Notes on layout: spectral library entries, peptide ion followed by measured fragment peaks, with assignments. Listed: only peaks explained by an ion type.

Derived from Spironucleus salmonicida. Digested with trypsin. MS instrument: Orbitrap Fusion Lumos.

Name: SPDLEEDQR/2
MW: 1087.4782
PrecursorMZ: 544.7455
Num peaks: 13
157.097 22 a_2
158.092 49 y_1-NH3
175.119 10 y_1
185.092 20 b_2
282.107 6 b_3-H2O
300.119 59 b_3
303.177 87 y_2
501.229 39 y_8 2+
547.247 35 y_4
676.289 87 y_5
786.313 9 b_7
789.375 68 y_6
904.401 100 y_7
Match confidence: 99%